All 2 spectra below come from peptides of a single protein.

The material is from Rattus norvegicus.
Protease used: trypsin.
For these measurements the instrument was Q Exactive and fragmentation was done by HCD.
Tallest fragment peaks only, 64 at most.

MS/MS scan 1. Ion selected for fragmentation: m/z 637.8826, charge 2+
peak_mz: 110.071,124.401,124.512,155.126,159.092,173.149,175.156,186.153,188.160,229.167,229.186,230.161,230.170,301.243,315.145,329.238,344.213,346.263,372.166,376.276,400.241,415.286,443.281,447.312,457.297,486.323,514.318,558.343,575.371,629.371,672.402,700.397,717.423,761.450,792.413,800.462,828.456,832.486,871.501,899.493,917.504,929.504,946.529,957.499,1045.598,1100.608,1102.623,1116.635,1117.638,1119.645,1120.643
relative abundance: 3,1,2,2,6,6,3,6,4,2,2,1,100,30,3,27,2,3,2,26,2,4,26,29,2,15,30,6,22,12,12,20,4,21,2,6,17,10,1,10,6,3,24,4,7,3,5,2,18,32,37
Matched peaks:
376.276,y1
447.312,y2
575.371,y3
761.450,y4
832.486,y5
946.529,y6
329.238,b1
443.281,b2
514.318,b3
700.397,b4
828.456,b5
899.493,b6
558.343,y3-17
929.504,y6-17
301.243,a1
415.286,a2
486.323,a3
672.402,a4
800.462,a5
871.501,a6
629.371,p-17^2
315.145,int WQ
372.166,int NAW
159.092,immonium W
230.170,whole tag
Best match: (tmt)-VNAWQAK(tmt)
Estimated confidence: 99%
Also possible: none

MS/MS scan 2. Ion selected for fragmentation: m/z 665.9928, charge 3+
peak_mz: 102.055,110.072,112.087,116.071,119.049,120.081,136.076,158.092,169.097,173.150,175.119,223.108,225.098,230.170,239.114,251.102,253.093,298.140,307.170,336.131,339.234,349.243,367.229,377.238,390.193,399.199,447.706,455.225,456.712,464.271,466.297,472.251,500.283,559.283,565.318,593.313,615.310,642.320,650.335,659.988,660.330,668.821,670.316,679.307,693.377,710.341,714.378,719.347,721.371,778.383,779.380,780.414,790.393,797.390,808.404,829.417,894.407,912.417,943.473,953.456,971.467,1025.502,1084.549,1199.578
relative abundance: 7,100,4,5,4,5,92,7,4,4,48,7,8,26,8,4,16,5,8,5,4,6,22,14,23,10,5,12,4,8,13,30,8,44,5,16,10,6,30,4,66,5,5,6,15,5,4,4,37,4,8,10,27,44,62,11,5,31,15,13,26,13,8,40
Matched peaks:
175.119,y1
472.251,y4
559.283,y5
660.330,y6
797.390,y7
399.199,y7^2
912.417,y8
456.712,y8^2
1025.502,y9
377.238,b1
464.271,b2
593.313,b3
650.335,b4
721.371,b5
808.404,b6
971.467,b7
1084.549,b8
1199.578,b9
668.821,b10^2
719.347,b11^2
158.092,y1-17
455.225,y4-17
642.320,y6-18
779.380,y7-18
390.193,y7-18^2
894.407,y8-18
447.706,y8-18^2
790.393,b6-18
953.456,b7-18
710.341,b11-18^2
349.243,a1
565.318,a3
693.377,a5
780.414,a6
943.473,a7
659.988,p-18^3
169.097,int PA
223.108,int SY-28
225.098,int DH-28
239.114,int HT
251.102,int SY
253.093,int DH
298.140,int PAE
102.055,immonium E
110.072,immonium H
112.087,immonium R-17
120.081,immonium F
136.076,immonium Y
230.170,whole tag
Best match: (tmt)-FSEGASYLDHTSPAER
Estimated confidence: 99%
Also possible: none

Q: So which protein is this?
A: Coagulation factor V (F5, A0A0G2K3W2).